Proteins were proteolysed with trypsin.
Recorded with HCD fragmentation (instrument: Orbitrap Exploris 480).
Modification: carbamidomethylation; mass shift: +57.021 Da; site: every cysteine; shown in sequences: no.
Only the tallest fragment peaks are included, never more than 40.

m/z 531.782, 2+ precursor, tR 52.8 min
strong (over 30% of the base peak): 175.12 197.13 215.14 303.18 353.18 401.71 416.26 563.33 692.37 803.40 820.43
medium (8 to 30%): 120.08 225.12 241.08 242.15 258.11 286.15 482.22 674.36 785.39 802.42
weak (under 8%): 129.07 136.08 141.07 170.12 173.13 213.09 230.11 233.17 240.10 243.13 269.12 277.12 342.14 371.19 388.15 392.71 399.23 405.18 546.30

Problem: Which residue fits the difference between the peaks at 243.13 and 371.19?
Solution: The residue matching the gap of 128.06 is glutamine (Q), residue mass 128.06.

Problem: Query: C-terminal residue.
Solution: That is arginine (R).

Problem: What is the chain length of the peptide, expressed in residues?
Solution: Residues: 8.

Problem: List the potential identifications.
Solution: {"ELQEFIQR": "99%"}

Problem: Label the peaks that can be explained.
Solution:
175.12: y1
303.18: y2
416.26: y3
563.33: y4
692.37: y5
820.43: y6
243.13: b2
371.19: b3
286.15: y2-NH3
399.23: y3-NH3
546.30: y4-NH3
674.36: y5-H2O
802.42: y6-H2O
803.40: y6-NH3
401.71: y6-H2O^2
225.12: b2-H2O
353.18: b3-H2O
482.22: b4-H2O
215.14: a2
230.11: int. QE-CO
240.10: int. QE-H2O
242.15: int. LQ
258.11: int. QE
277.12: int. EF
405.18: int. QEF
120.08: immonium F

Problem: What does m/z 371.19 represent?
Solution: The ion b3 gives the peak at m/z 371.19; it corresponds to the first 3 residues (ELQ), charge 1+.

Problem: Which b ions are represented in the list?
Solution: b2 and b3.

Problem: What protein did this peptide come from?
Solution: ATP-binding cassette domain-containing protein (GQ588_08185, A0A857DH07), residues 264 to 271.

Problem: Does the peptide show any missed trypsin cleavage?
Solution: No site was missed.